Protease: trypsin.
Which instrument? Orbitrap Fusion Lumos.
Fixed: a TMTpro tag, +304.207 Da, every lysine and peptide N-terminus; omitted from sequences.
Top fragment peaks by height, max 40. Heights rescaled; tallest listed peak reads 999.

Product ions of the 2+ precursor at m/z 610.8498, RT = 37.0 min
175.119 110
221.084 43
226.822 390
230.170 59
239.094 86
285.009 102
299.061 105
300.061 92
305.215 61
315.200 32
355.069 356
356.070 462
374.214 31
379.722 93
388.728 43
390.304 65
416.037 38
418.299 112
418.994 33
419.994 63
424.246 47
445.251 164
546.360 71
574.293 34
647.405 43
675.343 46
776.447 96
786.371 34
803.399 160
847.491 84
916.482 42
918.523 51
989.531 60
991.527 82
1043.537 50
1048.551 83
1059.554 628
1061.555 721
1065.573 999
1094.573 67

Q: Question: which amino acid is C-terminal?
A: Arginine, i.e. R.

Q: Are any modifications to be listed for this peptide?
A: No, there is none to report.

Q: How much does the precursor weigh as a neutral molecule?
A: By the relation M = (m/z − 1.00728) × 2, M is 1219.685 Da.

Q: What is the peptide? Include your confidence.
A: IQTEAAAGR [0.99]

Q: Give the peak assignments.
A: {"y1 +R": 175.119, "y4 +AAG": 374.214, "y5 +A": 445.251, "y6 +E": 574.293, "y7 +T": 675.343, "y8 +Q": 803.399, "b1 +I": 418.299, "b2 +Q": 546.360, "b3 +T": 647.405, "b4 +E": 776.447, "b5 +A": 847.491, "b6 +A": 918.523, "y8-NH3": 786.371, "a1": 390.304, "tag ion": 305.215}